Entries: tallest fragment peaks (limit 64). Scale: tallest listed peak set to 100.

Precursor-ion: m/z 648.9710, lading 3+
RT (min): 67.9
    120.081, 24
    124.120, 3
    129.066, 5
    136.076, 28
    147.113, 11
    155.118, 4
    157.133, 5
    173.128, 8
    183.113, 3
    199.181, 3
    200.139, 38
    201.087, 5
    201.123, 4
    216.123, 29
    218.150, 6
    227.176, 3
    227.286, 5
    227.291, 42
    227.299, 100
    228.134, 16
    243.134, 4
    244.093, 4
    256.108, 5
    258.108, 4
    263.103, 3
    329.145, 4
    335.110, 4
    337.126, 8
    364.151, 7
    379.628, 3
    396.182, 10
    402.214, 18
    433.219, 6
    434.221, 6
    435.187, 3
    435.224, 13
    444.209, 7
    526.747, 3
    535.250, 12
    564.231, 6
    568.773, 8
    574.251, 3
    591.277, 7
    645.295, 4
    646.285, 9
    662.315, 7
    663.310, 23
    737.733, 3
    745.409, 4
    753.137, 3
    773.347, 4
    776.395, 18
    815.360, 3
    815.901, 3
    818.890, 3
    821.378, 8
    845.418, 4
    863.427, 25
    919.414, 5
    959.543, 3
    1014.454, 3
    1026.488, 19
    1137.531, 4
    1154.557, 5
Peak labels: 147.11 is y1 +K, 218.15 is y2 +A, 535.25 is y4 +DW[Oxidation], 663.31 is y5 +Q, 776.40 is y6 +I, 863.43 is y7 +S, 1026.49 is y8 +Y, 1154.56 is y9 +Q, 228.13 is b2 +NL, 444.21 is b4 +TD, 591.28 is b5 +F, 662.32 is b6 +A, 919.41 is b8 +EQ, 201.12 is y2-NH3, 402.21 is y3-H2O, 646.29 is y5-NH3, 845.42 is y7-H2O, 1137.53 is y9-NH3, 568.77 is y9-H2O^2, 574.25 is b5-NH3, 773.35 is b7-H2O, 200.14 is a2, 201.09 is int. AE, 244.09 is int. QD, 258.11 is int. EQ, 263.10 is int. DF, 329.15 is int. AEQ, 364.15 is int. TDF, 435.19 is int. TDFA, 120.08 is imm(F), 136.08 is imm(Y)
Rank 1: NLTDFAEQYSIQDW[Oxidation]AK (75%)

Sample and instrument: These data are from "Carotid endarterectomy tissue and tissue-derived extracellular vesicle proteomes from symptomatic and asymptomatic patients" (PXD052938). The material is from Homo sapiens. The enzyme used for digestion was trypsin. Note that the data were acquired on Orbitrap Exploris 480 with HCD fragmentation.